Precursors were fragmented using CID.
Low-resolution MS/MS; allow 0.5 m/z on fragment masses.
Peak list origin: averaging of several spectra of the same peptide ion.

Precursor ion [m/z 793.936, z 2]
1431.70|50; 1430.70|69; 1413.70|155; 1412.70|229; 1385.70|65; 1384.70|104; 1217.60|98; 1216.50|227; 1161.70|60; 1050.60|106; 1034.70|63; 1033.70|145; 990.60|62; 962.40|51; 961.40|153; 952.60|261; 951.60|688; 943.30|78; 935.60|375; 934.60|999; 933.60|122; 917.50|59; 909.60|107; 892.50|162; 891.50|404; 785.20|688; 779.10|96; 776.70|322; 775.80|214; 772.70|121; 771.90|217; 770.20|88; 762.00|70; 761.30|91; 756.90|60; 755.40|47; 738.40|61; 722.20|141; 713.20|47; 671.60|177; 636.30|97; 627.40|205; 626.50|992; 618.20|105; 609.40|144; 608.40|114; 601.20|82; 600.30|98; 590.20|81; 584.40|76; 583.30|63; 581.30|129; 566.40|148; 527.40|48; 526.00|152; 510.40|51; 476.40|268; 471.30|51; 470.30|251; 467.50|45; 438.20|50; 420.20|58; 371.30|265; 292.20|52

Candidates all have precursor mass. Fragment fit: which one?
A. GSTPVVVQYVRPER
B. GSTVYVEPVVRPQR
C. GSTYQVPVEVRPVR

The answer is C.

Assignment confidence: confident, 99%
Annotated peaks: 371.30 y3, 467.50 y8-18^2, 476.40 y8^2, 510.40 y4-17, 526.00 y9^2, 527.40 y4, 590.20 y10^2, 608.40 y5-18 or a6, 609.40 y5-17, 618.20 b6-18, 626.50 y5, 627.40 y5+i, 636.30 b6, 671.60 y11^2, 722.20 y12^2, 738.40 y6-17, 755.40 y6, 785.20 p-18^2, 934.60 y8-17, 935.60 y8-17+i, 943.30 b9-18, 951.60 y8, 952.60 y8+i, 961.40 b9, 962.40 b9+i, 1033.70 y9-17, 1034.70 y9-17+i, 1050.60 y9, 1161.70 y10-17, 1216.50 b11, 1217.60 b11+i, 1384.70 a13, 1412.70 b13, 1413.70 b13+i